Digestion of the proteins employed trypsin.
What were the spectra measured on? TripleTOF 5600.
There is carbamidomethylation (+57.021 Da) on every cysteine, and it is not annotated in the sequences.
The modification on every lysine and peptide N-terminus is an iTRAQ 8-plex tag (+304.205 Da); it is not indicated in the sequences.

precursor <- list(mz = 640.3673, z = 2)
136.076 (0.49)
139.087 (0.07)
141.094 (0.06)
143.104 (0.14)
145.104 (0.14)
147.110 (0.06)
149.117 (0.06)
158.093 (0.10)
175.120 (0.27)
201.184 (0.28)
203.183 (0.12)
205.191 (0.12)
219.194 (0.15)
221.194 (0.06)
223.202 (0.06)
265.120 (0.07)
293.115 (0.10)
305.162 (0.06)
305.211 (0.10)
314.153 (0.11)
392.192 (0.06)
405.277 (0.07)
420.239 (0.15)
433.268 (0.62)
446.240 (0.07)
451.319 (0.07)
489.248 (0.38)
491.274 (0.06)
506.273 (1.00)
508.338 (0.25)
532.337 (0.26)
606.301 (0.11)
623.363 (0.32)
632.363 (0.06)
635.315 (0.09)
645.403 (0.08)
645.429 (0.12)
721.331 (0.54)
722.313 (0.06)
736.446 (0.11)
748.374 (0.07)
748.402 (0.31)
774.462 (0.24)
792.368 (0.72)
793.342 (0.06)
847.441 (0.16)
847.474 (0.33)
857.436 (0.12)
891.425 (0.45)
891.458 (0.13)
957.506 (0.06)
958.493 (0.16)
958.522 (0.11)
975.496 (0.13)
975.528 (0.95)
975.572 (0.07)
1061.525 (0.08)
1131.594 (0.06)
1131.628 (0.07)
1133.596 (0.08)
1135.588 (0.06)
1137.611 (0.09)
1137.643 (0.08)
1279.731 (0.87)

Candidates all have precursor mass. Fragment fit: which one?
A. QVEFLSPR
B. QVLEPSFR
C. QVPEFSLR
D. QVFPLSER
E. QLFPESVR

B, which is QVLEPSFR. Matched b and y ions: 5 for A, 9 for B, 5 for C, 5 for D and 3 for E.

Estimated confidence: 0.99
Fragment annotation: 175.120 is y1, 506.273 is y4, 635.315 is y5, 748.402 is y6, 847.474 is y7, 433.268 is b1, 532.337 is b2, 645.429 is b3, 774.462 is b4, 158.093 is y1-NH3, 305.162 is y2-NH3, 392.192 is y3-NH3, 489.248 is y4-NH3, 405.277 is a1, 1279.731 is precursor, 305.211 is whole tag